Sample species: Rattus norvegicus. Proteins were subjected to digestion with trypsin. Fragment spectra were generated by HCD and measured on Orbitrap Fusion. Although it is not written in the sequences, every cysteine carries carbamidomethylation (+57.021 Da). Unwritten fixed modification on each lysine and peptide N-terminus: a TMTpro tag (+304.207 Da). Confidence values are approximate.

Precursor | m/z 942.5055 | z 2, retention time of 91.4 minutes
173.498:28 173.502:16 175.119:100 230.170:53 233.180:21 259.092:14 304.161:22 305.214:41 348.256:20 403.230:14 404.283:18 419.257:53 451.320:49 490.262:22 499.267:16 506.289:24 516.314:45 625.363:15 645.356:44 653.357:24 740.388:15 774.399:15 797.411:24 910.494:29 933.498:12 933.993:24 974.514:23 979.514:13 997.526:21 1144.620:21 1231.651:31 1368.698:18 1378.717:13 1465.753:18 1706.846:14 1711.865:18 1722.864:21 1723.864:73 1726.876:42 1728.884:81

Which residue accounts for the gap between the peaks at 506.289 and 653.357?
Taking the difference yields 147.068, in agreement with phenylalanine (F), residue mass 147.068.

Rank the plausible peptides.
NSFSGLSIEEIVER, probability 0.99

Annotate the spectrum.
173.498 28 ?
173.502 16 ?
175.119 100 y1
230.170 53 ?
233.180 21 ?
259.092 14 int EE
304.161 22 y2
305.214 41 intact tag
348.256 20 ?
403.230 14 y3
404.283 18 ?
419.257 53 b1
451.320 49 ?
490.262 22 ?
499.267 16 ?
506.289 24 b2
516.314 45 y4
625.363 15 a3
645.356 44 y5
653.357 24 b3
740.388 15 b4
774.399 15 y6
797.411 24 b5
910.494 29 b6
933.498 12 precursor-H2O++
933.993 24 precursor-NH3++
974.514 23 y8
979.514 13 b7-H2O
997.526 21 b7
1144.620 21 y10
1231.651 31 y11
1368.698 18 b10
1378.717 13 y12
1465.753 18 y13
1706.846 14 ?
1711.865 18 ?
1722.864 21 ?
1723.864 73 ?
1726.876 42 ?
1728.884 81 ?

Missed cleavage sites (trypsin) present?
No.

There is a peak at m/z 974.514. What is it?
m/z 974.514 = y8; the last 8 residues (SIEEIVER), charge 1+.

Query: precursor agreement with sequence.
The m/z should be 942.5053 in theory, so the error is +0.2 ppm.

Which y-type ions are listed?
y1, y2, y3, y4, y5, y6, y8, y10, y11, y12 and y13.